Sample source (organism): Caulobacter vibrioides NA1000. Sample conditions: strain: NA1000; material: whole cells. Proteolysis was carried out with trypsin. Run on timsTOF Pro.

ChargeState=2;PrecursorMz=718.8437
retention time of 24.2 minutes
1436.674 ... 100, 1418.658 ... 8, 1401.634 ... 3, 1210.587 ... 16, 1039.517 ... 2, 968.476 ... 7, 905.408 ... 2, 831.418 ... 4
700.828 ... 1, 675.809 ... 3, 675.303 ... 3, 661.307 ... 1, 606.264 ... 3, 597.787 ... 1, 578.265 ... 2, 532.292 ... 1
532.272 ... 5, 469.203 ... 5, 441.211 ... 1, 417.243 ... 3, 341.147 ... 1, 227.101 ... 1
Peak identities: 227.10 b2, 341.15 b3, 417.24 y3, 441.21 a5, 469.20 b5, 532.27 y4, 578.27 a6, 606.26 b6, 661.31 y12-H2O(2+), 831.42 y7, 905.41 b9, 968.48 y8, 1039.52 y9, 1210.59 y11, 1436.67 prec
Candidates, best first: {"PENGAHLADDLER": "confident"}
PTMs: none
Elemental formula: C59H93N19O23
Calculated mass: 1435.6692 Da
Precursor error: +2.6 ppm
Cleavages seen: 7 of 12
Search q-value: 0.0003
Source protein: Omega-aminotransferase (aptA, Q9A3Q9)
Position in protein: 191-203
Cleavage: one end was not made by the enzyme
Order not shown by the fragments: P1-E2, L7-D9, L11-R13